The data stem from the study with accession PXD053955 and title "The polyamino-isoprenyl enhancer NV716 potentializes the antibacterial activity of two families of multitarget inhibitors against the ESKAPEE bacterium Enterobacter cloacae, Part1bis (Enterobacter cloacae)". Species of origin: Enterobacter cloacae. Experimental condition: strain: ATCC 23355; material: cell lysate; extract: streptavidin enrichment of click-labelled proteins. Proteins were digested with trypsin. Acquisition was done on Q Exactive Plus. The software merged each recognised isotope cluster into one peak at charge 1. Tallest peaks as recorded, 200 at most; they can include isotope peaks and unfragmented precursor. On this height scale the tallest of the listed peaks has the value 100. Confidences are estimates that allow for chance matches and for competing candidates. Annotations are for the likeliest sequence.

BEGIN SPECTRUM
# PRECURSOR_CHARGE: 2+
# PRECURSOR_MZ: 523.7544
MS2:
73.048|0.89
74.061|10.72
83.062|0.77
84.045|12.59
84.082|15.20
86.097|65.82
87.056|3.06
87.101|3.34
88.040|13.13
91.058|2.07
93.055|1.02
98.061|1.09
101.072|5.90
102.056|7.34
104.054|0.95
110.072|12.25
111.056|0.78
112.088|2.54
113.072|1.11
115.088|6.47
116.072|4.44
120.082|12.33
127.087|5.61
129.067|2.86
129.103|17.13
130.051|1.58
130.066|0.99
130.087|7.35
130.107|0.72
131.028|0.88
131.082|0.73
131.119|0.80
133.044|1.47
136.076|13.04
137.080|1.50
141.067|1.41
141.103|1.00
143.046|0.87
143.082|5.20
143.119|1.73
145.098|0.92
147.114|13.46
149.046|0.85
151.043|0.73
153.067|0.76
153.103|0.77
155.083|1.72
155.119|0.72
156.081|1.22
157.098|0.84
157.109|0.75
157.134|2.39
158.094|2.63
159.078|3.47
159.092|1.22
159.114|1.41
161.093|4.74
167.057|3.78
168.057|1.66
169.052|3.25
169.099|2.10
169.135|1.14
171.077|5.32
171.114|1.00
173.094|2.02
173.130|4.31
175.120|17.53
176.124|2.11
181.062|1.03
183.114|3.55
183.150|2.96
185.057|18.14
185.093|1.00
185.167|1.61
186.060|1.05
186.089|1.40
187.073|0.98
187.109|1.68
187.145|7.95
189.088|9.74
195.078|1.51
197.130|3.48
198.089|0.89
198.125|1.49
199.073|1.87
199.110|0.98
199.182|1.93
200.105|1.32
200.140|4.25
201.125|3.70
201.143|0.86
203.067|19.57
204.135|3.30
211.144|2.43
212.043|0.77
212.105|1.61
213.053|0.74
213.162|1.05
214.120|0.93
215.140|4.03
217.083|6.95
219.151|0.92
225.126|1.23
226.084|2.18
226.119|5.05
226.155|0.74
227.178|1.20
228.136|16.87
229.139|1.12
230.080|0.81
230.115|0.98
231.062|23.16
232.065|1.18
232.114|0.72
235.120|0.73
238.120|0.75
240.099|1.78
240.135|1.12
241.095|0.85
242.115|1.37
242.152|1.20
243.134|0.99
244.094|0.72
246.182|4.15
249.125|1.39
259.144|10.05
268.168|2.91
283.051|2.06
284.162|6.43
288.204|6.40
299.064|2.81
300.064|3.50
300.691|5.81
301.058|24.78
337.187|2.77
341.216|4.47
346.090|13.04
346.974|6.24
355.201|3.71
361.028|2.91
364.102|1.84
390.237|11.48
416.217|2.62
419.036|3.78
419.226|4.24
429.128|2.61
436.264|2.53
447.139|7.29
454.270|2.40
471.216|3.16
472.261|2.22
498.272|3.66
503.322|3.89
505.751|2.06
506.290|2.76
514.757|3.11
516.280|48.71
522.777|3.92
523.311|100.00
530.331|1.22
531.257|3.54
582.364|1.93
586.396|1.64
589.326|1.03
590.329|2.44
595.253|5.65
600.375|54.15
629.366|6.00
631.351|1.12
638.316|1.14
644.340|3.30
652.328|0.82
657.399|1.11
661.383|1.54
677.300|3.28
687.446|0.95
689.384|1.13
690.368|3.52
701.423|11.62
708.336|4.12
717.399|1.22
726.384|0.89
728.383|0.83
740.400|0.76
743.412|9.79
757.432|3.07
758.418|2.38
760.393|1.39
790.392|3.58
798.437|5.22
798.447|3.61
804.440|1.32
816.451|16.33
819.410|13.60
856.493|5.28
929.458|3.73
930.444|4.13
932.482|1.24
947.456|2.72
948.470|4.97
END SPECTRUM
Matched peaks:
* 74.06 = imm(T)
* 84.08 = imm(K-NH3)
* 86.10 = imm(L/I)
* 87.10 = imm(L/I) isotope
* 88.04 = a1
* 129.10 = y1-H2O
* 130.09 = y1-NH3
* 147.11 = y1
* 203.07 = a2
* 213.05 = b2-H2O
* 231.06 = b2
* 232.07 = b2 isotope
* 246.18 = y2
* 268.17 = int(PLG)
* 300.69 = y6++
* 346.09 = b3
* 355.20 = int(PLGS)
* 390.24 = y4
* 429.13 = b4-H2O
* 447.14 = b4
* 454.27 = int(PLGSV)
* 503.32 = y5
* 514.76 = precursor-H2O++
* 582.36 = y6-H2O
* 600.38 = y6
* 701.42 = y7
* 798.44 = y8-H2O
* 816.45 = y8
Call: DDDTPLGSVK
Match probability: 99%
Mods: none
Chemical formula: C43H71N11O19
Theoretical neutral mass: 1045.4928 Da
Precursor error: +1.4 ppm
Matched intensity: 33%
Stretches of unproven order: G7-S8